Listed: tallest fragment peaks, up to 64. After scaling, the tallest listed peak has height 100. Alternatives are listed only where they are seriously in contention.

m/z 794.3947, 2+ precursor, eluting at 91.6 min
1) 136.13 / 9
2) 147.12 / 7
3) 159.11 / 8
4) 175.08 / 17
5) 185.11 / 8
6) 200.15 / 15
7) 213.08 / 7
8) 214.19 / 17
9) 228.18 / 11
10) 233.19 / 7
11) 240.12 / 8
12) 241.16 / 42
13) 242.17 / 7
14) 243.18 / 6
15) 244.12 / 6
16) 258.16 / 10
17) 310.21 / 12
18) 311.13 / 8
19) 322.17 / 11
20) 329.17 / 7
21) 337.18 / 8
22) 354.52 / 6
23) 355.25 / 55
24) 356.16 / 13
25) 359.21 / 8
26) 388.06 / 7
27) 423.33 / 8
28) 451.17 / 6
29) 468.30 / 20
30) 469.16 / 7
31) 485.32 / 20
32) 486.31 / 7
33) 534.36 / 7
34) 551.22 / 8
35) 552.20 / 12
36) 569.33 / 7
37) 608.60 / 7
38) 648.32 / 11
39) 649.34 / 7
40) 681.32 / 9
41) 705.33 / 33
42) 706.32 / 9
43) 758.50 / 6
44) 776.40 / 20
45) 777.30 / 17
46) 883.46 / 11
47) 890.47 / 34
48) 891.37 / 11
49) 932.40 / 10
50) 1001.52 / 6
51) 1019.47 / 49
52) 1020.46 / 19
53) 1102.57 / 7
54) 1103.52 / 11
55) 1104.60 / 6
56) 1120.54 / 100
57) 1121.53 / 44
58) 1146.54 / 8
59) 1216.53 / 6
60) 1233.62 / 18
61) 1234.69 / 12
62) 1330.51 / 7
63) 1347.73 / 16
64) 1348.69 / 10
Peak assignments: y1 = 175.08 | y2 = 322.17 | y3 = 485.32 | y4 = 648.32 | y5 = 705.33 | y6 = 776.40 | y7 = 890.47 | y8 = 1019.47 | y9 = 1120.54 | y10 = 1233.62 | y11 = 1347.73 | b2 = 241.16 | b3 = 355.25 | b4 = 468.30 | b5 = 569.33 | b8 = 883.46 | b10 = 1103.52 | y8-H2O = 1001.52 | y9-H2O = 1102.57 | y10-NH3 = 1216.53 | b3-H2O = 337.18 | b4-NH3 = 451.17 | b5-H2O = 551.22 | b6-NH3 = 681.32 | a2 = 213.08 | Imm-Y = 136.13 | b3 M+1 = 356.16 | b4 M+1 = 469.16 | y3 M+1 = 486.31 | y5 M+1 = 706.32 | y7 M+1 = 891.37 | y8 M+1 = 1020.46 | b10 M+1 = 1104.60 | y9 M+1 = 1121.53 | y10 M+1 = 1234.69 | y11 M+1 = 1348.69
Proposed sequence: [+27.9949]-IVNLTENAGYYFR
Match confidence: medium
Neutral mass: 1586.775 Da

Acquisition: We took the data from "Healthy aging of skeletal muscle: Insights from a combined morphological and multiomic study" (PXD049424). Sample organism: Homo sapiens. Experimental condition: material: skeletal muscle biopsy; clinical group: healthy (no neuromuscular disorder); extract: whole tissue protein lysate, tryptic digest. The peptides come from proteins digested with trypsin. The instrument was Orbitrap Fusion Lumos, and the fragmentation method was HCD. Low-resolution MS/MS; allow 0.5 m/z on fragment masses.